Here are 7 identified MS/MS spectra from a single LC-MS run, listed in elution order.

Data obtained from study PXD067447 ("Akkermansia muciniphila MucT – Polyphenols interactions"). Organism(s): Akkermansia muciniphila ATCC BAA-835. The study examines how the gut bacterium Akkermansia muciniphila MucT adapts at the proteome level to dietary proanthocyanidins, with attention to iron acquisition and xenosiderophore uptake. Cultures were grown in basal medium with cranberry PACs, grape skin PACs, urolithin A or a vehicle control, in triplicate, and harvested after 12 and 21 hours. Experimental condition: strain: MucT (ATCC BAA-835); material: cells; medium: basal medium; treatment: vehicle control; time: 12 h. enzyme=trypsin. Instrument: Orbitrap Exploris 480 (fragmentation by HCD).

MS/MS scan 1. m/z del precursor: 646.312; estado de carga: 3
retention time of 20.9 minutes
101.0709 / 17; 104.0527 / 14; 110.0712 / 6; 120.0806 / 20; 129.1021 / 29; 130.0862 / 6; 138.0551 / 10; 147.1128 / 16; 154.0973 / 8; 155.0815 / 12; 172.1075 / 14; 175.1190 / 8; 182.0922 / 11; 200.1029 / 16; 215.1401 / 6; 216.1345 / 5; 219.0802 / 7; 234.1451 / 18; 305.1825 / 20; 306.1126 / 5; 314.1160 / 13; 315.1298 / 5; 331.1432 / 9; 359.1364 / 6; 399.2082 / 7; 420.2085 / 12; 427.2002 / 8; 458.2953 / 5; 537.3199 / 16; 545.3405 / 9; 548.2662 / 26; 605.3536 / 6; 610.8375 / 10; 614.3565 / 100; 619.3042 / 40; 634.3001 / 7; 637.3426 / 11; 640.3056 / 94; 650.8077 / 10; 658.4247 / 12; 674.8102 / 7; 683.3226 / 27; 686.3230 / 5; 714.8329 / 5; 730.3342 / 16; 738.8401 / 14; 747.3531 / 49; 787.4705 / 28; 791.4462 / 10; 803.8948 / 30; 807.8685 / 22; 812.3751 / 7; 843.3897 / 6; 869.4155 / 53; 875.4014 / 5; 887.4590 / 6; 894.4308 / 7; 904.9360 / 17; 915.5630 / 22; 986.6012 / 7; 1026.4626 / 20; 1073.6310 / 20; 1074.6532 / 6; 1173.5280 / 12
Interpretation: QAMLQARDEFQAGADASK
Est. probability: 99%
Peak annotations:
101.0709 / 17 <a1>; 104.0527 / 14 <immonium M>; 110.0712 / 6 <?>; 120.0806 / 20 <immonium F>; 129.1021 / 29 <y1-H2O>; 130.0862 / 6 <y1-NH3>; 138.0551 / 10 <?>; 147.1128 / 16 <y1>; 154.0973 / 8 <?>; 155.0815 / 12 <?>; 172.1075 / 14 <a2>; 175.1190 / 8 <?>; 182.0922 / 11 <b2-H2O>; 200.1029 / 16 <b2>; 215.1401 / 6 <?>; 216.1345 / 5 <y2-H2O>; 219.0802 / 7 <?>; 234.1451 / 18 <y2>; 305.1825 / 20 <y3>; 306.1126 / 5 <?>; 314.1160 / 13 <b3-NH3>; 315.1298 / 5 <AGAD internal>; 331.1432 / 9 <b3>; 359.1364 / 6 <?>; 399.2082 / 7 <?>; 420.2085 / 12 <y4>; 427.2002 / 8 <b4-NH3>; 458.2953 / 5 <?>; 537.3199 / 16 <?>; 545.3405 / 9 <?>; 548.2662 / 26 <y6>; 605.3536 / 6 <?>; 610.8375 / 10 <?>; 614.3565 / 100 <?>; 619.3042 / 40 <y7>; 634.3001 / 7 <?>; 637.3426 / 11 <?>; 640.3056 / 94 <p-H2O 3+>; 650.8077 / 10 <b11-H2O 2+>; 658.4247 / 12 <?>; 674.8102 / 7 <y13-NH3 2+>; 683.3226 / 27 <y13 2+>; 686.3230 / 5 <b12-H2O 2+>; 714.8329 / 5 <b13-H2O 2+>; 730.3342 / 16 <y8-NH3>; 738.8401 / 14 <y14-NH3 2+>; 747.3531 / 49 <?>; 787.4705 / 28 <?>; 791.4462 / 10 <?>; 803.8948 / 30 <y15 2+>; 807.8685 / 22 <b15-H2O 2+>; 812.3751 / 7 <?>; 843.3897 / 6 <b16-H2O 2+>; 869.4155 / 53 <y16 2+>; 875.4014 / 5 <?>; 887.4590 / 6 <?>; 894.4308 / 7 <y9>; 904.9360 / 17 <y17 2+>; 915.5630 / 22 <?>; 986.6012 / 7 <?>; 1026.4626 / 20 <b9-NH3>; 1073.6310 / 20 <?>; 1074.6532 / 6 <?>; 1173.5280 / 12 <b10-NH3>
Another precursor seems to contribute: AM[+15.9949]SAKELSALVR, 2+, precursor 646.36. Ions: 175.1190 is y1, 219.0802 is b2, 306.1126 is b3, 545.3405 is y5, 658.4247 is y6, 787.4705 is y7, 915.5630 is y8, 986.6012 is y9, 1073.6310 is y10

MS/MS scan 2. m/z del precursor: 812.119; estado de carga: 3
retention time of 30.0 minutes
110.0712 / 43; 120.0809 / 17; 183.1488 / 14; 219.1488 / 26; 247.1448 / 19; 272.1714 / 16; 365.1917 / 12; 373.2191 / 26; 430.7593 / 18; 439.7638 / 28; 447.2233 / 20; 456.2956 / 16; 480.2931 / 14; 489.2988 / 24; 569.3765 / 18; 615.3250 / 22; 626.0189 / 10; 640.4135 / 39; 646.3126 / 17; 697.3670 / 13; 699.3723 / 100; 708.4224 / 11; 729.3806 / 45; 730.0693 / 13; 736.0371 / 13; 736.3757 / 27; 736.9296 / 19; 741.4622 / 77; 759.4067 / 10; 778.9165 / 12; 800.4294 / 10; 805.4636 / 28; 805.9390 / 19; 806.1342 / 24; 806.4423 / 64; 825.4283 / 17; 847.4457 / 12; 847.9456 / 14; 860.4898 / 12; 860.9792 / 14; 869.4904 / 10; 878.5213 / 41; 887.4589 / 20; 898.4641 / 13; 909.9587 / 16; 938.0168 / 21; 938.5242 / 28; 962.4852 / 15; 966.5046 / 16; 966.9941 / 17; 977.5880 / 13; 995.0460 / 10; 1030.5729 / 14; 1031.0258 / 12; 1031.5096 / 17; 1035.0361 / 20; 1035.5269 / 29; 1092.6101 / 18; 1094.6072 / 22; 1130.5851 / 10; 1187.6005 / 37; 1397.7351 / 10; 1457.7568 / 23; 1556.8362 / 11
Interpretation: FVEALHQHGPLLDVHTALAIPR
Est. probability: 99%
Peak annotations:
110.0712 / 43 <immonium H>; 120.0809 / 17 <immonium F>; 183.1488 / 14 <?>; 219.1488 / 26 <a2>; 247.1448 / 19 <b2>; 272.1714 / 16 <y2>; 365.1917 / 12 <?>; 373.2191 / 26 <?>; 430.7593 / 18 <y8-H2O 2+>; 439.7638 / 28 <y8 2+>; 447.2233 / 20 <b4>; 456.2956 / 16 <y4>; 480.2931 / 14 <y9-H2O 2+>; 489.2988 / 24 <y9 2+>; 569.3765 / 18 <y5>; 615.3250 / 22 <b11 2+>; 626.0189 / 10 <?>; 640.4135 / 39 <y6>; 646.3126 / 17 <?>; 697.3670 / 13 <b6>; 699.3723 / 100 <?>; 708.4224 / 11 <y13 2+>; 729.3806 / 45 <b13 2+>; 730.0693 / 13 <y20 3+>; 736.0371 / 13 <?>; 736.3757 / 27 <?>; 736.9296 / 19 <y14 2+>; 741.4622 / 77 <y7>; 759.4067 / 10 <?>; 778.9165 / 12 <b14 2+>; 800.4294 / 10 <?>; 805.4636 / 28 <y15 2+>; 805.9390 / 19 <?>; 806.1342 / 24 <?>; 806.4423 / 64 <p-NH3 3+>; 825.4283 / 17 <b7>; 847.4457 / 12 <b15 2+>; 847.9456 / 14 <b15 2+ isotope>; 860.4898 / 12 <y16-H2O 2+>; 860.9792 / 14 <y16-NH3 2+>; 869.4904 / 10 <y16 2+>; 878.5213 / 41 <y8>; 887.4589 / 20 <?>; 898.4641 / 13 <?>; 909.9587 / 16 <?>; 938.0168 / 21 <y17 2+>; 938.5242 / 28 <y17 2+ isotope>; 962.4852 / 15 <b8>; 966.5046 / 16 <?>; 966.9941 / 17 <?>; 977.5880 / 13 <y9>; 995.0460 / 10 <?>; 1030.5729 / 14 <?>; 1031.0258 / 12 <?>; 1031.5096 / 17 <?>; 1035.0361 / 20 <?>; 1035.5269 / 29 <?>; 1092.6101 / 18 <y10>; 1094.6072 / 22 <y20 2+>; 1130.5851 / 10 <?>; 1187.6005 / 37 <?>; 1397.7351 / 10 <?>; 1457.7568 / 23 <b13>; 1556.8362 / 11 <b14>
Another precursor seems to contribute: LLPIGGSVQIASPSER, 2+, precursor 812.46. Ions: 646.3126 is y6, 887.4589 is y8, 1130.5851 is y11, 1187.6005 is y12, 1397.7351 is y14

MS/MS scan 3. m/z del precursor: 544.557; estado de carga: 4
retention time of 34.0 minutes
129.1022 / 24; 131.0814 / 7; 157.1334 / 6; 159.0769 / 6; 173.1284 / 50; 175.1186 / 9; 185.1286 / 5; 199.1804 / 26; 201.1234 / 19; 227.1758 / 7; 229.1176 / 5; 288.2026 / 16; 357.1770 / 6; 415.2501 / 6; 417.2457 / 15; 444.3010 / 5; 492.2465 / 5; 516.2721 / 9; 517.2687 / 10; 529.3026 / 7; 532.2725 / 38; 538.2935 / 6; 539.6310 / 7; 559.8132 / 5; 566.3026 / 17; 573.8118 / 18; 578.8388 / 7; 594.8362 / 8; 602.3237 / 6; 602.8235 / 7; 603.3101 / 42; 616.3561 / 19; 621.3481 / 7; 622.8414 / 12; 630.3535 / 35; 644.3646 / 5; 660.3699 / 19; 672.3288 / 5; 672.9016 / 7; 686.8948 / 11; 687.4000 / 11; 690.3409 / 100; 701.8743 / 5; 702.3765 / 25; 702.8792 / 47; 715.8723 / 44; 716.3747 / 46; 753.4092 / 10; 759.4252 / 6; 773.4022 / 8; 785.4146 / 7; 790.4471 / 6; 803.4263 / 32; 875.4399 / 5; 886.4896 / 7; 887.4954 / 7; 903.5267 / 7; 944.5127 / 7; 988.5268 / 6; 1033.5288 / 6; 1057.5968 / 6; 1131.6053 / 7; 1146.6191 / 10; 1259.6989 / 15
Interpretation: KAEYKVAILDGAILSADEIR
Est. probability: 99%
Peak annotations:
129.1022 / 24 <?>; 131.0814 / 7 <SA-CO internal>; 157.1334 / 6 <AI-CO internal>; 159.0769 / 6 <SA internal>; 173.1284 / 50 <LS-CO internal>; 175.1186 / 9 <y1>; 185.1286 / 5 <AI internal>; 199.1804 / 26 <IL-CO internal>; 201.1234 / 19 <LS internal>; 227.1758 / 7 <IL internal>; 229.1176 / 5 <LD internal>; 288.2026 / 16 <y2>; 357.1770 / 6 <LDGA internal>; 415.2501 / 6 <?>; 417.2457 / 15 <y3>; 444.3010 / 5 <?>; 492.2465 / 5 <b4>; 516.2721 / 9 <?>; 517.2687 / 10 <?>; 529.3026 / 7 <?>; 532.2725 / 38 <y4>; 538.2935 / 6 <?>; 539.6310 / 7 <?>; 559.8132 / 5 <?>; 566.3026 / 17 <?>; 573.8118 / 18 <?>; 578.8388 / 7 <?>; 594.8362 / 8 <b11 2+>; 602.3237 / 6 <b5-H2O>; 602.8235 / 7 <?>; 603.3101 / 42 <y5>; 616.3561 / 19 <?>; 621.3481 / 7 <b12-H2O 2+>; 622.8414 / 12 <?>; 630.3535 / 35 <b12 2+>; 644.3646 / 5 <?>; 660.3699 / 19 <?>; 672.3288 / 5 <y6-H2O>; 672.9016 / 7 <?>; 686.8948 / 11 <b13 2+>; 687.4000 / 11 <b13 2+ isotope>; 690.3409 / 100 <y6>; 701.8743 / 5 <?>; 702.3765 / 25 <b6-NH3>; 702.8792 / 47 <?>; 715.8723 / 44 <?>; 716.3747 / 46 <?>; 753.4092 / 10 <?>; 759.4252 / 6 <?>; 773.4022 / 8 <?>; 785.4146 / 7 <y7-H2O>; 790.4471 / 6 <b7>; 803.4263 / 32 <y7>; 875.4399 / 5 <?>; 886.4896 / 7 <?>; 887.4954 / 7 <?>; 903.5267 / 7 <b8>; 944.5127 / 7 <b18 2+>; 988.5268 / 6 <?>; 1033.5288 / 6 <?>; 1057.5968 / 6 <?>; 1131.6053 / 7 <?>; 1146.6191 / 10 <?>; 1259.6989 / 15 <b12>

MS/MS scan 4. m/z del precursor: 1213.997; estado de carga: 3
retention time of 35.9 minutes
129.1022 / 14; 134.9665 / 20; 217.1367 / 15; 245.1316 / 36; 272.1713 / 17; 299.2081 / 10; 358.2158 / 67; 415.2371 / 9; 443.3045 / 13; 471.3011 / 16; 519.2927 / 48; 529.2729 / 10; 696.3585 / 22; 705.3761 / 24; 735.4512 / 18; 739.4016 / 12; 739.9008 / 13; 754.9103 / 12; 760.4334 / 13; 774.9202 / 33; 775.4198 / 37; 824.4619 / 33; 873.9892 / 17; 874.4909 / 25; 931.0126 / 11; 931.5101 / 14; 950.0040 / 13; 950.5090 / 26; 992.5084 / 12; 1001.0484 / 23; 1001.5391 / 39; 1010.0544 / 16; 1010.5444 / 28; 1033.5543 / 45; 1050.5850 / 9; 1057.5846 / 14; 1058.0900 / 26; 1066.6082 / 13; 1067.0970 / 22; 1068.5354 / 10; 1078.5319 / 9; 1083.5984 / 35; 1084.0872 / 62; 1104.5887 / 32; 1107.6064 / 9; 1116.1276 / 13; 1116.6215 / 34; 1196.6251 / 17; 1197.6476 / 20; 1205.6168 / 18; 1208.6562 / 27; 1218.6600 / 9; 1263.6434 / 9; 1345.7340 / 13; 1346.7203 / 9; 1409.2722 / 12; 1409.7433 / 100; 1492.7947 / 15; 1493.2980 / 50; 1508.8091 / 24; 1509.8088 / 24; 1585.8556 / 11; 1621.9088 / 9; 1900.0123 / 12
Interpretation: MLLIGKPAPHFSANAVVNGTIVPDFSLDQFKGKK
Est. probability: 90%
Peak annotations:
129.1022 / 14 <y1-H2O>; 134.9665 / 20 <?>; 217.1367 / 15 <a2>; 245.1316 / 36 <b2>; 272.1713 / 17 <?>; 299.2081 / 10 <IGK internal>; 358.2158 / 67 <b3>; 415.2371 / 9 <?>; 443.3045 / 13 <y4-NH3>; 471.3011 / 16 <b4>; 519.2927 / 48 <?>; 529.2729 / 10 <?>; 696.3585 / 22 <?>; 705.3761 / 24 <y12 2+>; 735.4512 / 18 <y6>; 739.4016 / 12 <b14 2+>; 739.9008 / 13 <b14 2+ isotope>; 754.9103 / 12 <y13 2+>; 760.4334 / 13 <?>; 774.9202 / 33 <b15 2+>; 775.4198 / 37 <b15 2+ isotope>; 824.4619 / 33 <b16 2+>; 873.9892 / 17 <b17 2+>; 874.4909 / 25 <b17 2+ isotope>; 931.0126 / 11 <b18 2+>; 931.5101 / 14 <b18 2+ isotope>; 950.0040 / 13 <?>; 950.5090 / 26 <b19-H2O 2+>; 992.5084 / 12 <?>; 1001.0484 / 23 <b20-H2O 2+>; 1001.5391 / 39 <b20-NH3 2+>; 1010.0544 / 16 <b20 2+>; 1010.5444 / 28 <?>; 1033.5543 / 45 <y9-NH3>; 1050.5850 / 9 <y9>; 1057.5846 / 14 <b21-H2O 2+>; 1058.0900 / 26 <b21-NH3 2+>; 1066.6082 / 13 <?>; 1067.0970 / 22 <?>; 1068.5354 / 10 <?>; 1078.5319 / 9 <?>; 1083.5984 / 35 <?>; 1084.0872 / 62 <?>; 1104.5887 / 32 <?>; 1107.6064 / 9 <b22-NH3 2+>; 1116.1276 / 13 <b22 2+>; 1116.6215 / 34 <b22 2+ isotope>; 1196.6251 / 17 <?>; 1197.6476 / 20 <y10>; 1205.6168 / 18 <?>; 1208.6562 / 27 <?>; 1218.6600 / 9 <?>; 1263.6434 / 9 <?>; 1345.7340 / 13 <b13-H2O>; 1346.7203 / 9 <b13-NH3>; 1409.2722 / 12 <?>; 1409.7433 / 100 <y12>; 1492.7947 / 15 <y28 2+>; 1493.2980 / 50 <y28 2+ isotope>; 1508.8091 / 24 <y13>; 1509.8088 / 24 <y13 isotope>; 1585.8556 / 11 <?>; 1621.9088 / 9 <y14>; 1900.0123 / 12 <b19-H2O>

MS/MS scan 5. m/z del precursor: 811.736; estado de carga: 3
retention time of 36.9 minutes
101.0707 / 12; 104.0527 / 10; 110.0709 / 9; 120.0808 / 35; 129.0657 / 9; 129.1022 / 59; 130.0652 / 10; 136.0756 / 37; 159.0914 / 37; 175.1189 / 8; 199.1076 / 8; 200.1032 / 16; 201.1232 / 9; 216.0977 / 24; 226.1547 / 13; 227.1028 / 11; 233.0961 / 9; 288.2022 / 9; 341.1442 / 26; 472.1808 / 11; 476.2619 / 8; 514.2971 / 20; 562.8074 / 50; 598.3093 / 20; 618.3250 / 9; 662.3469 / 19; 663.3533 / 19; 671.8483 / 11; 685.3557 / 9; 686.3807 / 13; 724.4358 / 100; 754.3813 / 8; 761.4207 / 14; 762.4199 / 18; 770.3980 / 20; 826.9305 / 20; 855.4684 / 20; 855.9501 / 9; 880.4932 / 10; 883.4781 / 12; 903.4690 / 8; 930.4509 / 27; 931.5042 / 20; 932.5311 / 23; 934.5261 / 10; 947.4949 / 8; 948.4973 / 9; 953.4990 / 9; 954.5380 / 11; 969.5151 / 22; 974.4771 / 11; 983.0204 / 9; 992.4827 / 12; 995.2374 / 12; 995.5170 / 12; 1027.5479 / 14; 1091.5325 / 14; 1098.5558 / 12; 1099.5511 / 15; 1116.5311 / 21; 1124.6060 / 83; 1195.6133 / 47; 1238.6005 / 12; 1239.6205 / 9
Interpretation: EQVQKDYTVFPENMPLPELR
Est. probability: 90%
Peak annotations:
101.0707 / 12 <immonium Q>; 104.0527 / 10 <immonium M>; 110.0709 / 9 <?>; 120.0808 / 35 <immonium F>; 129.0657 / 9 <?>; 129.1022 / 59 <?>; 130.0652 / 10 <?>; 136.0756 / 37 <immonium Y>; 159.0914 / 37 <?>; 175.1189 / 8 <y1>; 199.1076 / 8 <?>; 200.1032 / 16 <?>; 201.1232 / 9 <?>; 216.0977 / 24 <?>; 226.1547 / 13 <?>; 227.1028 / 11 <?>; 233.0961 / 9 <?>; 288.2022 / 9 <y2>; 341.1442 / 26 <PEN internal>; 472.1808 / 11 <?>; 476.2619 / 8 <y8-H2O 2+>; 514.2971 / 20 <y4>; 562.8074 / 50 <?>; 598.3093 / 20 <y10 2+>; 618.3250 / 9 <?>; 662.3469 / 19 <?>; 663.3533 / 19 <?>; 671.8483 / 11 <y11 2+>; 685.3557 / 9 <?>; 686.3807 / 13 <?>; 724.4358 / 100 <y6>; 754.3813 / 8 <?>; 761.4207 / 14 <?>; 762.4199 / 18 <?>; 770.3980 / 20 <?>; 826.9305 / 20 <?>; 855.4684 / 20 <y7>; 855.9501 / 9 <?>; 880.4932 / 10 <?>; 883.4781 / 12 <?>; 903.4690 / 8 <?>; 930.4509 / 27 <?>; 931.5042 / 20 <?>; 932.5311 / 23 <?>; 934.5261 / 10 <?>; 947.4949 / 8 <?>; 948.4973 / 9 <?>; 953.4990 / 9 <?>; 954.5380 / 11 <?>; 969.5151 / 22 <y8>; 974.4771 / 11 <?>; 983.0204 / 9 <?>; 992.4827 / 12 <?>; 995.2374 / 12 <?>; 995.5170 / 12 <?>; 1027.5479 / 14 <?>; 1091.5325 / 14 <b9>; 1098.5558 / 12 <y9>; 1099.5511 / 15 <y9 isotope>; 1116.5311 / 21 <?>; 1124.6060 / 83 <?>; 1195.6133 / 47 <y10>; 1238.6005 / 12 <b10>; 1239.6205 / 9 <?>

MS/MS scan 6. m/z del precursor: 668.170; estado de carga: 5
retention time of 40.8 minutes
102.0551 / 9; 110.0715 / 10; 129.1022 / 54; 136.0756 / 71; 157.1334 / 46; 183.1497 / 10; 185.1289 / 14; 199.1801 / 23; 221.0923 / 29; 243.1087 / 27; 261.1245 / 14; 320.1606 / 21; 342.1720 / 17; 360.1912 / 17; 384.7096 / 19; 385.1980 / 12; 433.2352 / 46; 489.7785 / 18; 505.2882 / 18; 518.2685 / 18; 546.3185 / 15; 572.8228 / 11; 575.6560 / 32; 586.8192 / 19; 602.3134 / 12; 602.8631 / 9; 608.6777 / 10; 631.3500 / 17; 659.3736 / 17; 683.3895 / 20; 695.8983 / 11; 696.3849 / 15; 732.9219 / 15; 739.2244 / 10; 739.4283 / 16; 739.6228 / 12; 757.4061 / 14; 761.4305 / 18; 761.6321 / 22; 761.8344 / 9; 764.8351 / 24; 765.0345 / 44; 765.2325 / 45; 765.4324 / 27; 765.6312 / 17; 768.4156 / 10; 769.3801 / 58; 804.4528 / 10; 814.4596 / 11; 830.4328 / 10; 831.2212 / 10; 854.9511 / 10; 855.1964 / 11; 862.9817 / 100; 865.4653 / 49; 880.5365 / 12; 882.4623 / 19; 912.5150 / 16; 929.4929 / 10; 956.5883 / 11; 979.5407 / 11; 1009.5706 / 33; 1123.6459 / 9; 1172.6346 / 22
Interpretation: LIGRTPIEEYVNQVPYVIEIKLPGHATMR
Est. probability: 90%
Peak annotations:
102.0551 / 9 <immonium E>; 110.0715 / 10 <immonium H>; 129.1022 / 54 <?>; 136.0756 / 71 <immonium Y>; 157.1334 / 46 <?>; 183.1497 / 10 <?>; 185.1289 / 14 <?>; 199.1801 / 23 <a2>; 221.0923 / 29 <?>; 243.1087 / 27 <?>; 261.1245 / 14 <?>; 320.1606 / 21 <?>; 342.1720 / 17 <?>; 360.1912 / 17 <VPY internal>; 384.7096 / 19 <?>; 385.1980 / 12 <y7 2+>; 433.2352 / 46 <?>; 489.7785 / 18 <?>; 505.2882 / 18 <b9 2+>; 518.2685 / 18 <?>; 546.3185 / 15 <?>; 572.8228 / 11 <?>; 575.6560 / 32 <y15 3+>; 586.8192 / 19 <b10 2+>; 602.3134 / 12 <?>; 602.8631 / 9 <?>; 608.6777 / 10 <y16 3+>; 631.3500 / 17 <?>; 659.3736 / 17 <?>; 683.3895 / 20 <y12 2+>; 695.8983 / 11 <?>; 696.3849 / 15 <?>; 732.9219 / 15 <y13 2+>; 739.2244 / 10 <?>; 739.4283 / 16 <?>; 739.6228 / 12 <?>; 757.4061 / 14 <b13 2+>; 761.4305 / 18 <?>; 761.6321 / 22 <?>; 761.8344 / 9 <?>; 764.8351 / 24 <?>; 765.0345 / 44 <?>; 765.2325 / 45 <?>; 765.4324 / 27 <?>; 765.6312 / 17 <?>; 768.4156 / 10 <?>; 769.3801 / 58 <y7>; 804.4528 / 10 <?>; 814.4596 / 11 <y14 2+>; 830.4328 / 10 <?>; 831.2212 / 10 <?>; 854.9511 / 10 <?>; 855.1964 / 11 <?>; 862.9817 / 100 <y15 2+>; 865.4653 / 49 <?>; 880.5365 / 12 <b8>; 882.4623 / 19 <y8>; 912.5150 / 16 <y16 2+>; 929.4929 / 10 <?>; 956.5883 / 11 <?>; 979.5407 / 11 <?>; 1009.5706 / 33 <b9>; 1123.6459 / 9 <y10>; 1172.6346 / 22 <b10>

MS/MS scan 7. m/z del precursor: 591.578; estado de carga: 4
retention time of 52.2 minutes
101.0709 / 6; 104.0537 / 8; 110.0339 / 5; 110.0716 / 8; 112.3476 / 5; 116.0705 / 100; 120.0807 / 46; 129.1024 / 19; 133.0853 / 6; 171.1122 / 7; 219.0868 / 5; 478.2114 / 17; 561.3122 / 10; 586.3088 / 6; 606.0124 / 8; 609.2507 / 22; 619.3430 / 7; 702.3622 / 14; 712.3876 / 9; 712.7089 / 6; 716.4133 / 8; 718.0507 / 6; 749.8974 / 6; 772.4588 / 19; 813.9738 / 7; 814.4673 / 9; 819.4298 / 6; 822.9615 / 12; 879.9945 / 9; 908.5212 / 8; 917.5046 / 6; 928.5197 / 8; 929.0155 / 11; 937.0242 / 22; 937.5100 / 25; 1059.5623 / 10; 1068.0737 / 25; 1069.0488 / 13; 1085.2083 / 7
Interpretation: VAMKLDKILRDFITNGGFDLP
Est. probability: 90%
Peak annotations:
101.0709 / 6 <?>; 104.0537 / 8 <immonium M>; 110.0339 / 5 <?>; 110.0716 / 8 <?>; 112.3476 / 5 <?>; 116.0705 / 100 <y1>; 120.0807 / 46 <immonium F>; 129.1024 / 19 <?>; 133.0853 / 6 <?>; 171.1122 / 7 <b2>; 219.0868 / 5 <?>; 478.2114 / 17 <?>; 561.3122 / 10 <?>; 586.3088 / 6 <?>; 606.0124 / 8 <b16 3+>; 609.2507 / 22 <?>; 619.3430 / 7 <?>; 702.3622 / 14 <?>; 712.3876 / 9 <b19 3+>; 712.7089 / 6 <?>; 716.4133 / 8 <?>; 718.0507 / 6 <?>; 749.8974 / 6 <?>; 772.4588 / 19 <b13 2+>; 813.9738 / 7 <b14-H2O 2+>; 814.4673 / 9 <b14-NH3 2+>; 819.4298 / 6 <?>; 822.9615 / 12 <?>; 879.9945 / 9 <b15 2+>; 908.5212 / 8 <b16 2+>; 917.5046 / 6 <?>; 928.5197 / 8 <b17-NH3 2+>; 929.0155 / 11 <b17-NH3 2+ isotope>; 937.0242 / 22 <b17 2+>; 937.5100 / 25 <?>; 1059.5623 / 10 <b19-NH3 2+>; 1068.0737 / 25 <b19 2+>; 1069.0488 / 13 <?>; 1085.2083 / 7 <?>